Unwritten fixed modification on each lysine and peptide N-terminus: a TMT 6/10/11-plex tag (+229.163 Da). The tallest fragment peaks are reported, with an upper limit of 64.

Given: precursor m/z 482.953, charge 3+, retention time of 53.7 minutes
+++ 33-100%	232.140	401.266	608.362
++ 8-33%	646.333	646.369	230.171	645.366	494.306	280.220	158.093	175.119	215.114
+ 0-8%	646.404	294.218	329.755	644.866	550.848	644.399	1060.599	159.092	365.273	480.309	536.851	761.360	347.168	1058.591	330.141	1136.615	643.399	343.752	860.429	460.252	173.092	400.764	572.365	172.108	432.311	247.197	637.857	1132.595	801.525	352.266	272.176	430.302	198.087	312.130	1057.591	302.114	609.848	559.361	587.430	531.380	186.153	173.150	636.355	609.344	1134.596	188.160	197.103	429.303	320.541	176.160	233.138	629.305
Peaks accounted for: 175.119 [y(1) +R] | 232.140 [y(2) +G] | 347.168 [y(3) +D] | 460.252 [y(4) +L] | 646.333 [y(5) +W] | 761.360 [y(6) +D] | 860.429 [y(7) +V] | 587.430 [b(1) +K] | 294.218 [b(1)^2] | 343.752 [b(2)^2 +V] | 801.525 [b(3) +D] | 401.266 [b(3)^2] | 494.306 [b(4)^2 +W] | 550.848 [b(5)^2 +L] | 608.362 [b(6)^2 +D] | 158.093 [y(1)-NH3] | 215.114 [y(2)-NH3] | 330.141 [y(3)-NH3] | 629.305 [y(5)-NH3] | 302.114 [internal DW] | 159.092 [imm W] | 230.171 [cleaved tag]
Suggested sequence: KVDWLDGR
Estimated probability: 99%
Other possibilities: none in contention
Calculated mass: 1445.8396 Da
Cleavages seen: 7 of 7
Protein match: HL04814p (slf, Q8SZK9)
Location: 69-76
Species: Drosophila melanogaster

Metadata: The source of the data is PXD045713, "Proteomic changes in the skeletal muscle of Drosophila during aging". Sample organism: Drosophila melanogaster. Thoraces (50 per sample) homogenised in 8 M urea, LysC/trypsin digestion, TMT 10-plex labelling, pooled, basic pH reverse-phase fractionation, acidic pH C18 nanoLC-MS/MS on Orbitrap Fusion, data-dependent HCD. The sample: run type: fraction series; strain: w1118; material: thorax (skeletal muscle), male; mixed conditions: age 1 week and 8 weeks; fraction: 1. The peptides come from proteins digested with trypsin. The measurements used Orbitrap Fusion as the mass spectrometer and HCD for fragmentation.